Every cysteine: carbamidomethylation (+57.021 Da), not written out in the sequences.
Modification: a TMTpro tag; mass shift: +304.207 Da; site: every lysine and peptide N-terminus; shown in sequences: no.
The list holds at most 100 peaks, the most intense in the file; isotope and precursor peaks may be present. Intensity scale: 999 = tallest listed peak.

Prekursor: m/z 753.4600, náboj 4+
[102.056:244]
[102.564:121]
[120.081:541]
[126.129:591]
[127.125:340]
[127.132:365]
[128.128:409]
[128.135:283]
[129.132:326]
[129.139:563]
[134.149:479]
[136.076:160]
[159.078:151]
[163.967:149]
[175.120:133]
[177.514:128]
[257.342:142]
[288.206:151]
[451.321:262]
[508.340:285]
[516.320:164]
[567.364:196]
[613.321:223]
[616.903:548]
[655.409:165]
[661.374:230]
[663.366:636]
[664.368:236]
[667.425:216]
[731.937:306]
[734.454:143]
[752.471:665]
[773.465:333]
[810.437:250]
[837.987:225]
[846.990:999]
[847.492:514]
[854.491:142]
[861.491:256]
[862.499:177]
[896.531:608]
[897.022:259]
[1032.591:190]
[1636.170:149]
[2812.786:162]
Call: KLPGEVTETEVIALGLPFGK [99%]
Modifications: only the fixed ones | Calculated monoisotopic mass: 3009.7936 Da | Explained intensity: 66% | Source protein: Polypyrimidine tract-binding protein 2 (Ptbp2, Q91Z31) | Location: 65-84
Fragment matches: y1 451.321, y2 508.340, y3 655.409, y17^2 1032.591, b5^2 567.364, b6^2 616.903, b7^2 667.425, b8^2 731.937, b10^2 846.990, b11^2 896.531, y4-H2O 734.454, b9-H2O^2 773.465, b10-H2O^2 837.987, Imm-E 102.056, Imm-F 120.081, tag reporter 126.129, tag reporter 127.125, tag reporter 127.132, tag reporter 128.128, tag reporter 128.135, tag reporter 129.132, tag reporter 129.139, tag reporter 134.149, b10^2 M+1 847.492
Probable second peptide in the scan: AASEFESAEGISLFPELR, 3+, precursor 753.07. Ions: y1 175.120, y2 288.206, y5 661.374, b4 663.366, b5 810.437, y7 861.491

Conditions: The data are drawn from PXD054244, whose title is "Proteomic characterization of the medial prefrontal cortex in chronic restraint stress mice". The biological material was derived from Mus musculus. The sample: material: medial prefrontal cortex. Proteins were cut into peptides with trypsin. Spectra from Orbitrap Fusion Lumos.